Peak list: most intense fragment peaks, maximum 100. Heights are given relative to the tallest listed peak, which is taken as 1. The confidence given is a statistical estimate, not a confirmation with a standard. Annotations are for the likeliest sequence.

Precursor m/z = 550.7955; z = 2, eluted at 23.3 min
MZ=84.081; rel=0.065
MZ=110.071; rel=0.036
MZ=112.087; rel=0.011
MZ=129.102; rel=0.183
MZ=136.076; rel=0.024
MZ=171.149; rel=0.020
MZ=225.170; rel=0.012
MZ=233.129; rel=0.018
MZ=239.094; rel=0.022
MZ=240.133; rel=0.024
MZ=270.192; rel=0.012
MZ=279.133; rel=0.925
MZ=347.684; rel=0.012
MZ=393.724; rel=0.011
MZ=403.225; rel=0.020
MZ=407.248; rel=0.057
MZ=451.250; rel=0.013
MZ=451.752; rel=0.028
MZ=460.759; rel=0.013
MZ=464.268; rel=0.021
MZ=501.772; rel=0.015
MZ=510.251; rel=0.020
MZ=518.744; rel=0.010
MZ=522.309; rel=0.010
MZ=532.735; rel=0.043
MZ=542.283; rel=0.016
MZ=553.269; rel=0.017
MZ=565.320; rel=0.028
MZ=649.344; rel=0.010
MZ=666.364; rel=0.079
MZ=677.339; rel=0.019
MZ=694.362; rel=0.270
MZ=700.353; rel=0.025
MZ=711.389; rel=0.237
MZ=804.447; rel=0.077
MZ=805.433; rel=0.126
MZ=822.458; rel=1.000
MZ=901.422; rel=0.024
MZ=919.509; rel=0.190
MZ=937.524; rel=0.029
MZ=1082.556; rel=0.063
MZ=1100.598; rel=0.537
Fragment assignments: 279.133: y2 +PY, 270.192: b2 +RI, 407.248: b3 +H, 565.320: b5 +TG, 694.362: b6 +E, 347.684: b6^2, 822.458: b7 +K, 919.509: b8 +P, 677.339: b6-NH3, 804.447: b7-H2O, 805.433: b7-NH3, 451.250: b8-H2O^2, 666.364: a6, 542.283: prec-NH3^2, 84.081: K-NH3 immonium, 110.071: H immonium, 112.087: R-NH3 immonium, 136.076: Y immonium
Rank 1: RIHTGEKPY - 50%; else RLHTGEKPY - 50%

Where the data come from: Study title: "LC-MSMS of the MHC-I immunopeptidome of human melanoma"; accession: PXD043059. Organism: Homo sapiens. Recorded for this sample: extract: MHC class I immunoprecipitated peptides. Note that the peptides were measured with no protease digestion. Instrument used: orbitrap.